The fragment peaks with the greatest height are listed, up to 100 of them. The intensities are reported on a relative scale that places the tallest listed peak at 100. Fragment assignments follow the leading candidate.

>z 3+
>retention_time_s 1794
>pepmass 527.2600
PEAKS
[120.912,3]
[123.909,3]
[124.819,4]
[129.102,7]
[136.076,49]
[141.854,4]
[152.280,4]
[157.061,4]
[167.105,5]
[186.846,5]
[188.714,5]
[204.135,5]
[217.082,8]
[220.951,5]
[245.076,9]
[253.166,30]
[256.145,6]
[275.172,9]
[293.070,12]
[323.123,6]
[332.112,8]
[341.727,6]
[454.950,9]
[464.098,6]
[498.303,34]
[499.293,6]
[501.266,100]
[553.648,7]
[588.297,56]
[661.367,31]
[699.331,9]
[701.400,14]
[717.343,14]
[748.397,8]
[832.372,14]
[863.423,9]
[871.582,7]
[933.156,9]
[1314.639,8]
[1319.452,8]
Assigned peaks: 204.135 y2, 275.172 y3, 501.266 y5, 588.297 y6, 717.343 y7, 832.372 y8, 498.303 b4, 661.367 b5, 748.397 b6, 863.423 b7, 129.102 y1-H2O, 699.331 y7-H2O, 253.166 b2-NH3, 217.082 int ES, 245.076 int DE, 136.076 immonium Y
Best match: IRLN[Deamidated]YSDESPEAGK (almost certain, 99%)
Monoisotopic mass: 1578.7526 Da | Bond coverage: 8 of 13 | Protein match: Sentrin-specific protease 6 (SENP6, Q9GZR1) | Location: 911-924 | Order not shown by the fragments: I1-N4, P10-E11, G13-K14

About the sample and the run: Organism: Homo sapiens. Digested with trypsin. The method of fragmentation was HCD.